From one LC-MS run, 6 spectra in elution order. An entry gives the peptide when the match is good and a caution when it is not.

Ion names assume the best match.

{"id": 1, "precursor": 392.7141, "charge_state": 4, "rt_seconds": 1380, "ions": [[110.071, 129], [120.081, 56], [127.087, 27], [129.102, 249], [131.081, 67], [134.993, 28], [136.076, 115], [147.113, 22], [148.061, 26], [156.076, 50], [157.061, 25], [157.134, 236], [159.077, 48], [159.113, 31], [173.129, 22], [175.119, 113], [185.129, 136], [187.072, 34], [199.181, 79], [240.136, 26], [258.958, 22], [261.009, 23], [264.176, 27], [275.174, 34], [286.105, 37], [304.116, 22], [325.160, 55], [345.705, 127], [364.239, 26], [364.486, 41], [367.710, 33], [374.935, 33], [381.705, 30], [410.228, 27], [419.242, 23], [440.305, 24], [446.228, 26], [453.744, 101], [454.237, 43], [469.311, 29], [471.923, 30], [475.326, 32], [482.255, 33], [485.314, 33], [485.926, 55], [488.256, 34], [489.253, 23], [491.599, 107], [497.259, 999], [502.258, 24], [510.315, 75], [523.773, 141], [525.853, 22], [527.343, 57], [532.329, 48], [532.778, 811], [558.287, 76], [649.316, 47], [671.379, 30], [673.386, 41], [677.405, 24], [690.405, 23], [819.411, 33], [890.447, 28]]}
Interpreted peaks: 147.11 y1 +K, 475.33 y4 +SKL, 159.11 y4^3+, 677.41 y6 +AM, 649.32 b6, 325.16 b6^2+, 381.71 b7^2+ +I, 446.23 b8^2+ +E, 129.10 y1-H2O, 110.07 imm. H
Plausible peptides:
1. PRHGSNIEAMSKLK - 0.90
Modified residues: none
Intensity explained: 13%
Protein: Acetyl-CoA acetyltransferase, cytosolic (ACAT2, Q9BWD1)
Protein positions: 222-235
Organism: Homo sapiens

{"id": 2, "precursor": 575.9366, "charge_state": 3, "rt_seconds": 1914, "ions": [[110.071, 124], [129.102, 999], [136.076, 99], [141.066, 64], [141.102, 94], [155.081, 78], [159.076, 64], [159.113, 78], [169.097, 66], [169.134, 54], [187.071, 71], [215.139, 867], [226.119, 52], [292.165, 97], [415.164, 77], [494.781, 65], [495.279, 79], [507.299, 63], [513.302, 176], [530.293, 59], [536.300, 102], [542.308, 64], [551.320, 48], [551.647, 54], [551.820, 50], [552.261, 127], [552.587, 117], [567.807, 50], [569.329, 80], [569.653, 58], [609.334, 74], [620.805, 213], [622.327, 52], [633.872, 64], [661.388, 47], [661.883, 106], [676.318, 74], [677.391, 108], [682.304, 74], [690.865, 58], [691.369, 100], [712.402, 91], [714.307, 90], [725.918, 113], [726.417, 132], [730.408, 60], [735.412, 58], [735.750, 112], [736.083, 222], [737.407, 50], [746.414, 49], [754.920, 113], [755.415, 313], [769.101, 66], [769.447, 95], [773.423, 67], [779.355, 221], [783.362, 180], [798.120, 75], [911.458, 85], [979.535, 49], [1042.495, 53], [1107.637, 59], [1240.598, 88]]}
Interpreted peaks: 783.36 y6, 911.46 y7 +K, 1042.50 y8 +M, 1240.60 y10 +PT, 620.81 y10^2+, 779.36 y13^2+ +GME, 552.26 y14^3+ +P, 169.10 b2 +AP, 226.12 b3 +G, 676.32 y11-H2O^2+, 141.10 a2, 136.08 imm. Y
Plausible peptides:
1. APGMEPTMKTNTYER - 0.99
Modified residues: none
Intensity explained: 18%
Protein: CCR4-NOT transcription complex subunit 2 (CNOT2, Q9NZN8)
Protein positions: 482-496
Organism: Homo sapiens

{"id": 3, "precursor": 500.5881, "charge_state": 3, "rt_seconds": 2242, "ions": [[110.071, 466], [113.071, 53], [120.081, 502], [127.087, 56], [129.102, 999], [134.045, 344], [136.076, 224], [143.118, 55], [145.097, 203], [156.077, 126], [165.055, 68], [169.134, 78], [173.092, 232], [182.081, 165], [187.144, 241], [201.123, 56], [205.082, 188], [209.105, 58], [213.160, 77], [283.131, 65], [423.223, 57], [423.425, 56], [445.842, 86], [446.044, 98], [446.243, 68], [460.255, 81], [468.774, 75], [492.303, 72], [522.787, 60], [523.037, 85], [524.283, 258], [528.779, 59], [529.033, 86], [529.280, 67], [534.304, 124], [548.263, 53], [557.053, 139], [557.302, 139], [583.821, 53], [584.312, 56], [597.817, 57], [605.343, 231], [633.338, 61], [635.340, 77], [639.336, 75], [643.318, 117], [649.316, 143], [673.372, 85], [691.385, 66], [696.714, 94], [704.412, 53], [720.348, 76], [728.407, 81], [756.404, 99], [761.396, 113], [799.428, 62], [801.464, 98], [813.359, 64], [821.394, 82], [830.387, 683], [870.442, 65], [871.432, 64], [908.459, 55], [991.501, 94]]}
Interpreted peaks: 134.05 y1 +D, 205.08 y2 +A, 691.39 b7, 460.26 b9^2+ +ID, 524.28 b10^2+ +Q, 597.82 b11^2+ +F, 673.37 b7-H2O, 639.34 b12-H2O^2+, 633.34 int. PVAHID, 110.07 imm. H, 120.08 imm. F
Plausible peptides:
1. GTKPVAHIDQFTAD - 0.90
Modified residues: none
Intensity explained: 25%
Protein: T-complex protein 1 subunit delta (CCT4, P50991)
Protein positions: 341-354
Organism: Homo sapiens

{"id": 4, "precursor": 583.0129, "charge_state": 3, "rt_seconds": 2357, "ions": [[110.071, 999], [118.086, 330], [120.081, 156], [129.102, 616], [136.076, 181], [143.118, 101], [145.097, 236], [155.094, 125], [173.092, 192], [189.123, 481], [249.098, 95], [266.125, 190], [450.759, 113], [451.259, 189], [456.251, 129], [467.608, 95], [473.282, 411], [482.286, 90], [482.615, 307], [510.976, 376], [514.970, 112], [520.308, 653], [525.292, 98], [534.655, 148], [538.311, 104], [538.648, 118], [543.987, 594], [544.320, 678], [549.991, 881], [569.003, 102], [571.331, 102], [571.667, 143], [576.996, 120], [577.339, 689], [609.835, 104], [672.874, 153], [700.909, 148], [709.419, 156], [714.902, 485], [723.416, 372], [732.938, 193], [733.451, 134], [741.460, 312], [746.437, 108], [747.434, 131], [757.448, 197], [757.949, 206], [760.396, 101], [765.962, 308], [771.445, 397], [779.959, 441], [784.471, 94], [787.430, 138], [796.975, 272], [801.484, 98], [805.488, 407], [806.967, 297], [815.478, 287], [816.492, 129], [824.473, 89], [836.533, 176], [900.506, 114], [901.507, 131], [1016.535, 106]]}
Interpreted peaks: 118.09 y1 +V, 189.12 y2 +A, 836.53 y8, 741.46 y13^2+, 805.49 y14^2+ +Q, 266.13 b2 +HQ, 456.25 b7^2+, 723.42 b12^2+, 779.96 b13^2+ +I, 815.48 b14^2+ +A, 732.94 y13-NH3^2+, 796.98 y14-NH3^2+, 249.10 b2-NH3, 609.84 b10-NH3^2+, 714.90 b12-NH3^2+, 771.45 b13-NH3^2+, 806.97 b14-NH3^2+, 577.34 precursor-NH3^3+, 110.07 imm. H, 136.08 imm. Y
Plausible peptides:
1. HQVARYRPRAPIIAV - 0.90
Modified residues: none
Intensity explained: 42%
Protein: Pyruvate kinase PKM (PKM, P14618)
Protein positions: 439-453
Organism: Homo sapiens

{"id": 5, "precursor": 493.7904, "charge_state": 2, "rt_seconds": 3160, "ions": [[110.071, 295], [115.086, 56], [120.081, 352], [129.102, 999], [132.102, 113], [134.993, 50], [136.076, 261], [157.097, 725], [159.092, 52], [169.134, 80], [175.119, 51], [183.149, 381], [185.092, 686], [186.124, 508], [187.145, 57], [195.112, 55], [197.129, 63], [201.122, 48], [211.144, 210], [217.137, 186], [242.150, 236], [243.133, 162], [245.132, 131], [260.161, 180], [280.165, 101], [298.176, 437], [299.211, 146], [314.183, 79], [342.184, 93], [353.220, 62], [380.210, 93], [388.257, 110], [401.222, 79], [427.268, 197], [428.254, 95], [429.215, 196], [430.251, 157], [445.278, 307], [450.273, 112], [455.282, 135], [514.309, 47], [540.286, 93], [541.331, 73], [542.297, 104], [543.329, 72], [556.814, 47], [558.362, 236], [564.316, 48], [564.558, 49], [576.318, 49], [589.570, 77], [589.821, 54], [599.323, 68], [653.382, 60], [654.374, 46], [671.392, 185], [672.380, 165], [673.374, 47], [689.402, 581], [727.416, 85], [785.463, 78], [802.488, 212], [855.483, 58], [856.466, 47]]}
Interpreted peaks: 132.10 y1 +L, 260.16 y2 +Q, 388.26 y3 +K, 445.28 y4 +G, 558.36 y5 +L, 689.40 y6 +M, 802.49 y7 +I, 450.27 y8^2+ +P, 185.09 b2 +SP, 298.18 b3 +I, 429.22 b4 +M, 542.30 b5 +L, 599.32 b6 +G, 727.42 b7 +K, 855.48 b8 +Q, 242.15 y2-H2O, 243.13 y2-NH3, 427.27 y4-H2O, 428.25 y4-NH3, 541.33 y5-NH3, 672.38 y6-NH3, 785.46 y7-NH3, 280.17 b3-H2O, 157.10 a2, 401.22 a4, 514.31 a5, 183.15 int. PI-CO, 186.12 int. GK, 211.14 int. PI, 217.14 int. IM-CO, 245.13 int. IM, 314.18 int. GKQ, 342.18 int. PIM, 430.25 int. MLGK
Plausible peptides:
1. SPIMLGKQL - 0.99
Modified residues: none
Intensity explained: 66%
Protein: Desumoylating isopeptidase 1 (DESI1, Q6ICB0)
Protein positions: 25-33
Organism: Homo sapiens

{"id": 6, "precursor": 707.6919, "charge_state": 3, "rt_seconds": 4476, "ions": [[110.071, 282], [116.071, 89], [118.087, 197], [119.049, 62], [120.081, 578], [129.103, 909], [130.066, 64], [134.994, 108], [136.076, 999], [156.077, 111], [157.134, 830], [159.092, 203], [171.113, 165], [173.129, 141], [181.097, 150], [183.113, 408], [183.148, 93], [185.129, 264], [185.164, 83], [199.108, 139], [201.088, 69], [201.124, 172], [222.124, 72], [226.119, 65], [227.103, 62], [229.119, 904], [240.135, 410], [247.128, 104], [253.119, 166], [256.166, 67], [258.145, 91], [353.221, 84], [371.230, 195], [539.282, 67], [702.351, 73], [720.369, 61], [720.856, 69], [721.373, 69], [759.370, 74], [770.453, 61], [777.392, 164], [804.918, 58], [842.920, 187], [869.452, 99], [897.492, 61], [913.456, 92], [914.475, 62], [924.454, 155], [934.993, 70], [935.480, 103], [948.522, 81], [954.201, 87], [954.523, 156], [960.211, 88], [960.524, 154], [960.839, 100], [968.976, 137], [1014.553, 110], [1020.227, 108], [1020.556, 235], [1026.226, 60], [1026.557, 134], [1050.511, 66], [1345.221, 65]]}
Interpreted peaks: 253.12 y2 +YA, 968.98 y16^2+, 185.13 b2 +AI, 256.17 b3 +A, 934.99 b16^2+, 924.45 y15-H2O^2+, 157.13 a2, 110.07 imm. H, 120.08 imm. F, 136.08 imm. Y, 159.09 imm. W
Plausible peptides:
1. AIAEAWARLDHKFDLMYA - 0.60

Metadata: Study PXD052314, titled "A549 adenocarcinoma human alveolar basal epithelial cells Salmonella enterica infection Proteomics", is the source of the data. The study's record names Escherichia coli and Homo sapiens. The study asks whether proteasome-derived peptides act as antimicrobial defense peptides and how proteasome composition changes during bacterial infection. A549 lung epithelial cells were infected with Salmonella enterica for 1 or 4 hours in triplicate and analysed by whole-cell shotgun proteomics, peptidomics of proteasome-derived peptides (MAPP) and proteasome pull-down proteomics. Recorded for this sample: strain: A549; material: cells. Take into account that no protease digestion was applied to these peptides. The measurements used Orbitrap Exploris 480 as the mass spectrometer and HCD for fragmentation.